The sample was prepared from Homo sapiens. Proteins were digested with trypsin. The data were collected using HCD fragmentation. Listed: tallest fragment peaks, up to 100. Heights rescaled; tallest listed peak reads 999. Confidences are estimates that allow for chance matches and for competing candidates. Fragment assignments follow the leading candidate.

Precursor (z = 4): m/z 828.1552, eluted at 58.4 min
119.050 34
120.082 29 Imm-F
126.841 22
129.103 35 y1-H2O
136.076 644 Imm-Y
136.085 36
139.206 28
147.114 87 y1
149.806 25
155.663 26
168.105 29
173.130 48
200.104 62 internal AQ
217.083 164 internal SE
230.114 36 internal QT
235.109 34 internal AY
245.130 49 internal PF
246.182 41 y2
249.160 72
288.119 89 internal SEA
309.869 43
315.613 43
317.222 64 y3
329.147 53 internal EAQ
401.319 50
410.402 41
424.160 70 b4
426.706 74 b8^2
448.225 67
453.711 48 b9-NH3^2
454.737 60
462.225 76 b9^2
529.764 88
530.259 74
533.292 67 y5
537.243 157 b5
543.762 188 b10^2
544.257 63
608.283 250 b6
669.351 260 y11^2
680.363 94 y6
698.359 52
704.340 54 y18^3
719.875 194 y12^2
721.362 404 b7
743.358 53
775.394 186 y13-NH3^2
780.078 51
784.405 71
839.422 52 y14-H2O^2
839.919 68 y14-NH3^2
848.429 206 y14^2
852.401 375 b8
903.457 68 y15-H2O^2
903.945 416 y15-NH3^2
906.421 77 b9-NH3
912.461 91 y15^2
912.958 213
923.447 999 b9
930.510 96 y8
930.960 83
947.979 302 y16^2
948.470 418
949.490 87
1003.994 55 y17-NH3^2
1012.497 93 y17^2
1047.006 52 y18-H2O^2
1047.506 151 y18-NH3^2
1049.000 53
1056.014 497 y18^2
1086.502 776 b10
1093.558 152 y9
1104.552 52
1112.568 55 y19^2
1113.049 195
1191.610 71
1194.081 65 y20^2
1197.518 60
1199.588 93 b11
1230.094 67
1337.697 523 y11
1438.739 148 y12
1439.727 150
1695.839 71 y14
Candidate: DNHGIALMAYISEAQEQTPFYHLFSEAVK
Match confidence: 99%
Modified residues: none
Calculated monoisotopic mass: 3308.5812 Da
Matched intensity: 78%
Cleavages seen: 21 of 28
Protein: Ecto-ADP-ribosyltransferase 3 (ART3, Q13508)
Residues: 92-120
Protein's organism: Homo sapiens
Measured neutral mass: 3308.592 Da